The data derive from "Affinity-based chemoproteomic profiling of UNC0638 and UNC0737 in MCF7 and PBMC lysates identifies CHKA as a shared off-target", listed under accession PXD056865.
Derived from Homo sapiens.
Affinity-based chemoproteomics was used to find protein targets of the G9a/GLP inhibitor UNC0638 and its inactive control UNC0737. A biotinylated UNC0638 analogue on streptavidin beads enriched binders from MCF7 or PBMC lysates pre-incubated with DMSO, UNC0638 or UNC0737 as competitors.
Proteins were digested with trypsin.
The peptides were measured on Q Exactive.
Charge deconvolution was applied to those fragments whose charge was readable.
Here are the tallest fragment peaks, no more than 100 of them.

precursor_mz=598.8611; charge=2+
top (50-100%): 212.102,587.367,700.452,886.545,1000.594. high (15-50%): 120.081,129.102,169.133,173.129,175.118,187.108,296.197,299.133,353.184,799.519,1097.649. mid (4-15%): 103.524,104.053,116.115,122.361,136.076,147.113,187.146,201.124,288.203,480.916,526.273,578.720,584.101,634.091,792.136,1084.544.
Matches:
1. VPNSVLWLLR	0.99
Molecular formula: C57H93N15O13; Calculated mass: 1195.7077 Da; Precursor error: -0.1 ppm; Share of listed intensity explained: 67%; Cleavages seen: 8 of 9; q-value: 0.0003; Source protein: UDP-N-acetylglucosamine--peptide N-acetylglucosaminyltransferase 110 kDa subunit (OGT, O15294); Protein positions: 868-877; Neutral mass: 1195.708 Da
Assignments: 169.133 a2, 175.118 y1, 187.108 int SV, 212.102 int PN, 288.203 y2, 299.133 int PNS, 587.367 y4, 700.452 y5, 799.519 y6, 886.545 y7, 1000.594 y8, 1097.649 y9